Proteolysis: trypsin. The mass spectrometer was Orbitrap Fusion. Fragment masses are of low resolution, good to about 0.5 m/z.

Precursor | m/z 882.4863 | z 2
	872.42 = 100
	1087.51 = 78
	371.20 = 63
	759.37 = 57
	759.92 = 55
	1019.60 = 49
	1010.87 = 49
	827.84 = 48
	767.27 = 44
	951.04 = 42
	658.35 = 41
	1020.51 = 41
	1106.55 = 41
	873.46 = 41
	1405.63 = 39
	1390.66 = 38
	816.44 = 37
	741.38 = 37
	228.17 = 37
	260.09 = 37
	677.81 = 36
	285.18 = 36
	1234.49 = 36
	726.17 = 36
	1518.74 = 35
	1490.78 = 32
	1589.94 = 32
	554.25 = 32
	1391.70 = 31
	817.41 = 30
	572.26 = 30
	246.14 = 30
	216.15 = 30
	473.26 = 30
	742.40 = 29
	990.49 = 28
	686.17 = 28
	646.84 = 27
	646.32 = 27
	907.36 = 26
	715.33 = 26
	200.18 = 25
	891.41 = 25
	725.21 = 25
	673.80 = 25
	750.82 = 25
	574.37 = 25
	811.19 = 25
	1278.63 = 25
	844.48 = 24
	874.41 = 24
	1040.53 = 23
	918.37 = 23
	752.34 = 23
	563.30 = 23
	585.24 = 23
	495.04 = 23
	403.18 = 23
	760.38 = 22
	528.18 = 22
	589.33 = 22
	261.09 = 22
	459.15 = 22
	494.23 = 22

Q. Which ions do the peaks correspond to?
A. [(228.17, "a2+"), (246.14, "y2+"), (371.20, "b3+"), (473.26, "y4+"), (494.23, "y9-H2O++"), (554.25, "b5-NH3+ or y10++"), (646.32, "b12++"), (658.35, "y6+ or b6+"), (741.38, "b7-H2O+"), (759.37, "b7+"), (759.92, "b14++"), (844.48, "a8+"), (872.42, "b8+"), (1019.60, "b9+"), (1106.55, "y10+"), (1234.49, "b11+"), (1405.63, "b13+"), (1518.74, "b14+")]

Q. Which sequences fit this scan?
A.
* RVDSLSTIFSQGNLVK (0.99)